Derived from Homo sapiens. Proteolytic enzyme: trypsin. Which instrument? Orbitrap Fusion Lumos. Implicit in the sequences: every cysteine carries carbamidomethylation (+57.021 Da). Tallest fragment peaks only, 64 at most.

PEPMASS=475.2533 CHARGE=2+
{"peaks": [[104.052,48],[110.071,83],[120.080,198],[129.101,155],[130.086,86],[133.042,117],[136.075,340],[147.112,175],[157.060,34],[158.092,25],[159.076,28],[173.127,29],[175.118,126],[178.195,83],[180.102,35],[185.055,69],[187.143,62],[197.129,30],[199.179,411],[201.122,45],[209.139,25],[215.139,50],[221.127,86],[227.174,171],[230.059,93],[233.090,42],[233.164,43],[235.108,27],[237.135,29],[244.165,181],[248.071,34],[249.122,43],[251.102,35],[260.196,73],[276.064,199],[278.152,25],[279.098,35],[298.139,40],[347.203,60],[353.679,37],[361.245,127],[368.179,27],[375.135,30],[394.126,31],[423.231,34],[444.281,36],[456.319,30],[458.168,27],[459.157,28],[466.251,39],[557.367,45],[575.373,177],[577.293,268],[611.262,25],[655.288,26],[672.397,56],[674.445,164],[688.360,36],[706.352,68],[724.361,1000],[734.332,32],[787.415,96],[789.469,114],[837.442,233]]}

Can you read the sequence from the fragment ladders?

Taking the precursor at m/z 475.2533 with its charge of 2+, we get a neutral mass of 948.492 Da.

Beginning at water plus a proton (19.018), read the y ions from the C-terminus:
y1 147.112: +128.094 = K
y2 260.196: +113.084 = L/I
y3 361.245: +101.049 = T
y5 575.373: +214.128 = possibly L/I + T (order not shown)
y6 674.445: +99.072 = V
y7 789.469: +115.024 = D
Gap from the last y ion to MH+: 160.03 = C(+57.02)

b-ion series, N-terminus onward, starting at 1.007 (a proton):
b2 276.064: +275.057 = possibly C(+57.02) + D (order not shown)
b3 375.135: +99.071 = V

These steps get as far as CDV[214.128]TLK, leaving the gaps open. L stands for leucine or isoleucine, which have the same mass.

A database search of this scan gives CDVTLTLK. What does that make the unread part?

214.128 Da is TL, whose residues add up to 214.132.
Peptide mass: 948.495 Da (calculated).

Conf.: almost certain
Matched peaks: 129.101: y1-18, 130.086: y1-17, 133.042: a1, 147.112: y1, 248.071: a2, 260.196: y2, 276.064: b2, 361.245: y3, 375.135: b3, 456.319: y4-18, 458.168: b4-18, 466.251: precursor-18^2, 557.367: y5-18, 575.373: y5, 674.445: y6, 789.469: y7
Probably mixed in: ILFTEATR, charge 2, m/z 475.77; its peaks: 175.118: y1, 227.174: b2, 347.203: y3, 577.293: y5, 724.361: y6, 837.442: y7